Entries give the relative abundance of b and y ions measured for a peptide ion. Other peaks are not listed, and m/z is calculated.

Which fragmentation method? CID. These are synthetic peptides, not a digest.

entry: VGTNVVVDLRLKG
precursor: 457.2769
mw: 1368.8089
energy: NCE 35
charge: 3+
mass: [157.097,258.145,293.705,351.219,372.188,400.753,450.287,471.256,499.821,556.843,570.325,583.848,586.404,607.367,635.878,701.430,784.420,800.499]
h: [20,10,1000,20,20,90,50,20,100,120,20,190,40,270,410,50,40,30]
ann: ["b2","b3","y5(2+)","y6(2+)","b4","y7(2+)","y8(2+)","b5","y9(2+)","y10(2+)","b6","b11(2+)","y5","y11(2+)","y12(2+)","y6","b8","y7"]

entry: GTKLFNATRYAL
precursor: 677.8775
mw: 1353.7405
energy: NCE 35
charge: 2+
mass: [331.187,366.202,366.706,400.255,478.253,495.280,522.303,534.795,547.324,576.812,598.843,612.330,623.351,649.367,661.367,694.388,732.404,808.431,833.452,955.500,989.553,1068.584,1152.616,1223.653]
h: [10,20,20,190,30,180,120,20,190,240,490,1000,170,230,110,100,80,270,40,560,130,210,30,30]
ann: ["b6(2+)","y3","b7(2+)","b4","y8(2+)","b9(2+)","y4","y9(2+)","b5","b10(2+)","y10(2+)","b11(2+)","y5","y11(2+)","b6","y6","b7","y7","b8","y8","b9","y9","b10","b11"]

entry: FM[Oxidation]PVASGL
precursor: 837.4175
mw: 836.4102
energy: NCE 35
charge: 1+
mass: [295.111,347.193,491.232,543.314,562.269,649.301,706.323]
h: [30,20,170,1000,230,190,110]
ann: ["b2","y4","b4","y6","b5","b6","b7"]

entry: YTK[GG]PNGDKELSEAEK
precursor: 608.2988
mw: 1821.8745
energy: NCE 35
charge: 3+
mass: [174.100,254.132,265.118,276.155,282.137,338.679,347.193,359.680,388.190,403.201,445.704,467.248,476.235,507.256,509.751,524.761,553.272,563.267,574.273,630.815,658.820,674.331,676.351,718.352,738.852,774.370,775.373,779.889,805.394,830.413,838.892,890.400,933.489,1105.537,1219.580,1316.633]
h: [20,10,100,20,30,30,90,20,10,20,40,300,70,630,70,80,220,260,180,70,1000,70,200,80,80,150,70,890,260,520,190,70,50,20,10,30]
ann: ["y3(2+)","b3(2+)","b2","y2","y5(2+)","y6(2+)","y3","b5(2+)","b6(2+)","y7(2+)","b7(2+)","y8(2+)","y4","b3","b8(2+)","y9(2+)","y10(2+)","y5","b9(2+)","b10(2+)","y12(2+)","b11(2+)","y6","b5","b12(2+)","b13(2+)","b6","y13(2+)","y7","y14(2+)","b14(2+)","b7","y8","y10","y11","y12"]

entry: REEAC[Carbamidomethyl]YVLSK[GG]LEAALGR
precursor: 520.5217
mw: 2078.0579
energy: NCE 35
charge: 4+
mass: [173.116,175.119,208.100,232.140,243.619,244.153,286.151,308.674,323.634,324.526,345.224,353.537,365.216,391.231,405.166,415.194,416.262,424.254,450.887,454.700,478.609,486.231,487.299,488.582,511.242,529.801,531.952,554.758,555.631,578.954,586.343,598.645,616.341,635.878,641.660,646.261,675.827,717.409,729.425,732.369,796.891,797.424,809.325,832.943,867.928,908.393,1021.477,1108.509]
h: [30,30,30,430,80,110,10,50,60,20,640,10,60,150,280,50,500,110,40,1000,140,210,560,270,790,430,180,110,610,860,920,60,520,360,30,200,210,240,80,220,240,310,320,330,490,160,30,20]
ann: ["y3(2+)","y1","b3(2+)","y2","b4(2+)","y5(2+)","b2","y6(2+)","b5(2+)","y8(3+)","y3","y9(3+)","y7(2+)","y10(3+)","b6(2+)","b3","y4","y11(3+)","b10(3+)","b7(2+)","y12(3+)","b4","y5","b11(3+)","b8(2+)","y9(2+)","y13(3+)","b9(2+)","y14(3+)","b14(3+)","y10(2+)","y15(3+)","y6","y11(2+)","y16(3+)","b5","b10(2+)","y12(2+)","y7","b11(2+)","b12(2+)","y13(2+)","b6","y14(2+)","b14(2+)","b7","b8","b9"]

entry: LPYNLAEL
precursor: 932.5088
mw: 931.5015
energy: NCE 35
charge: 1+
mass: [332.182,374.207,445.266,488.250,559.309,601.334,672.372,722.372,801.414,819.425]
h: [10,40,60,230,200,220,320,50,1000,440]
ann: ["y3","b3","y4","b4","y5","b5","b6","y6","b7","y7"]

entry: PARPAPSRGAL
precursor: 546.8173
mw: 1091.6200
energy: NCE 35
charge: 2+
mass: [169.097,325.198,384.722,416.262,417.241,445.751,462.772,481.270,493.288,498.291,503.294,600.346,671.383,677.373,768.436]
h: [30,310,10,10,230,50,70,140,90,40,100,70,30,30,1000]
ann: ["b2","b3","y8(2+)","y4","b8(2+)","b9(2+)","y9(2+)","b10(2+)","b5","y10(2+)","y5","y6","y7","b7","y8"]

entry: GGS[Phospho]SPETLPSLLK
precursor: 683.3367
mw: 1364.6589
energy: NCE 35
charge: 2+
mass: [260.197,282.049,335.729,369.081,373.281,450.774,460.313,466.133,499.300,557.366,595.176,654.826,670.450,696.224,771.497,809.308,900.540,993.392,997.593,1106.477,1219.561]
h: [30,20,20,50,30,10,20,10,270,470,40,1000,140,10,90,60,20,50,180,20,30]
ann: ["y2","b3","y6(2+)","b4","y3","y8(2+)","y4","b5","y9(2+)","y5","b6","y12(2+)","y6","b7","y7","b8","y8","b10","y9","b11","b12"]

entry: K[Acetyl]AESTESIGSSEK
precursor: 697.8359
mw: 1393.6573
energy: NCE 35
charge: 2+
mass: [242.150,276.155,363.187,371.193,450.219,458.225,507.241,559.272,560.262,612.783,620.325,624.783,688.315,707.357,775.347,836.400,888.431,937.447,945.452,1024.479,1032.484,1119.516,1153.522,1224.559,1248.559]
h: [350,20,120,430,170,100,710,60,10,20,200,20,710,390,50,410,90,400,60,780,40,10,1000,120,50]
ann: ["b2","y2","y3","b3","y4","b4","y5","b5","b11(2+)","y12(2+)","y6","b12(2+)","b6","y7","b7","y8","b8","y9","b9","y10","b10","b11","y11","y12","b12"]